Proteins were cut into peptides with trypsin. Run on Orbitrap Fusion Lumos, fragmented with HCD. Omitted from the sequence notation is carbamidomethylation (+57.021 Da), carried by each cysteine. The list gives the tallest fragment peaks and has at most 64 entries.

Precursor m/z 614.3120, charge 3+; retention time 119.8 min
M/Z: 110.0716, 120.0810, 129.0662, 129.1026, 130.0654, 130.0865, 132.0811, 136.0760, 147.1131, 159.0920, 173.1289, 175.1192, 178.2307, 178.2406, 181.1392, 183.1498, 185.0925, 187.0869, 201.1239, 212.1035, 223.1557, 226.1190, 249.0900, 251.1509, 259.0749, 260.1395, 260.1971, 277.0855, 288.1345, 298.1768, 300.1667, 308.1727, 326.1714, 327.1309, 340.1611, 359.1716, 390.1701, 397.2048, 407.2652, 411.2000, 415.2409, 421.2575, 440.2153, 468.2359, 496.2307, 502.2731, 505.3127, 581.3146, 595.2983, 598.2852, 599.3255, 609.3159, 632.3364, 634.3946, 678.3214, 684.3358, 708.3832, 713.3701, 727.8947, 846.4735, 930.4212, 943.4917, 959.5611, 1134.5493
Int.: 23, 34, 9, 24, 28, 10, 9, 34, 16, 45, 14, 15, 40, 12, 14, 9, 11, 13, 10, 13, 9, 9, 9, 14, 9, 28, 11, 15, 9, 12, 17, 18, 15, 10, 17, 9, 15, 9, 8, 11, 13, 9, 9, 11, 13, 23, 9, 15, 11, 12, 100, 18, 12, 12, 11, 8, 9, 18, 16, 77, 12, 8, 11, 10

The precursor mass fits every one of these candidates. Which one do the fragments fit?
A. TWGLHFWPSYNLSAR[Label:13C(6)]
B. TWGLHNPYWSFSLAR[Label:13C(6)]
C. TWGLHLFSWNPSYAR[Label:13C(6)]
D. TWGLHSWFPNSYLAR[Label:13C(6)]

C. The number of matched b and y ions is 3 for A, 3 for B, 9 for C and 3 for D.

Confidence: 0.99
Matched peaks: 110.0716 = immonium H, 120.0810 = immonium F, 136.0760 = immonium Y, 159.0920 = immonium W, 181.1392 = y1+, 260.1395 = a2+, 288.1345 = b2+, 300.1667 = y5++, 308.1727 = GLH internal, 415.2409 = y3+, 421.2575 = GLHL internal, 502.2731 = y4+, 581.3146 = y5-H2O+, 595.2983 = b5+, 599.3255 = y5+, 708.3832 = b6+, 713.3701 = y6+